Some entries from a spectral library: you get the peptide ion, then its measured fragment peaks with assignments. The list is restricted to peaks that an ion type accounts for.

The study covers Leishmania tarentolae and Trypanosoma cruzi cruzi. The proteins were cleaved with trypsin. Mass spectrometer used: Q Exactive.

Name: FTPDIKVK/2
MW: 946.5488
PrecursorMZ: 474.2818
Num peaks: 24
70.066 474 imm P
74.060 48 imm T
84.081 89 imm K-NH3
86.097 45 imm L/I
120.081 727 imm F
129.102 276 y1-H2O
130.086 82 y1-NH3
147.112 131 y1
213.086 268 int. PD
221.128 960 a2
242.186 96 int. IK
246.181 93 y2
249.122 291 b2
326.170 172 int. PDI
341.218 186 y6-H2O++
350.222 999 y6++
374.274 79 y3
400.744 94 y7++
454.265 139 int. PDIK
487.358 221 y4
553.334 246 int. PDIKV
602.384 180 y5
699.438 765 y6
800.484 55 y7
Confidence: almost certain

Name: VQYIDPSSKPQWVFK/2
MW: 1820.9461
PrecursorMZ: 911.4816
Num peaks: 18
129.102 138 y1-H2O
130.087 59 y1-NH3
136.076 143 imm Y
147.113 109 y1
159.092 39 imm W
200.139 31 a2
211.108 195 b2-NH3
216.135 26 int. SK
226.120 31 int. PQ
228.135 999 b2
292.129 49 int. QY
294.182 154 y2
391.198 324 b3
393.250 33 y3
400.220 60 int. PSSK
619.309 28 b5
804.442 49 y6
1203.651 50 y10
Confidence: almost certain

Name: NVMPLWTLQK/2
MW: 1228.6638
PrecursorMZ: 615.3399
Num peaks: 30
86.097 56 imm L/I
104.053 154 imm M
129.102 33 y1-H2O
130.086 21 y1-NH3
147.113 42 y1
159.091 28 imm W
183.149 120 int. PL-CO
186.123 999 a2
211.144 106 int. PL
214.118 555 b2
258.145 28 y2-NH3
275.171 42 y2
288.135 23 int. WT
328.132 46 b3-NH3
342.184 35 int. MPL
345.156 117 b3
388.255 60 y3
397.221 56 int. PLW
401.220 27 int. LWT
443.262 133 y7++
489.302 123 y4
498.271 95 int. PLWT
508.782 35 y8++
611.354 56 int. PLWTL
657.369 23 y5-H2O
675.381 111 y5
739.414 55 int. PLWTLQ
788.472 87 y6
885.519 526 y7
1016.559 174 y8
Confidence: almost certain

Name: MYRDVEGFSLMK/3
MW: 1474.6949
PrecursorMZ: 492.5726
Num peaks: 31
102.055 304 imm E
104.053 999 imm M
120.081 867 imm F
129.102 488 y1-H2O
130.087 369 y1-NH3
136.075 114 imm Y
147.112 529 y1
173.128 79 int. SL-CO
201.123 139 int. SL
267.115 225 a2
274.117 140 int. GFS-H2O
278.152 596 y2
283.622 194 b4++
292.130 100 int. GFS
391.235 253 y3
405.212 115 int. GFSL
435.197 223 int. YRD
460.258 108 y4-H2O
478.265 471 y4
500.244 98 int. RDVE
566.237 645 b4
591.304 182 y10++
637.309 211 a5
663.823 210 y11-H2O++
665.307 419 b5
672.835 679 y11++
682.359 635 y6
794.345 133 b6
851.365 294 b7
1170.559 90 a10
1198.553 85 b10
Confidence: almost certain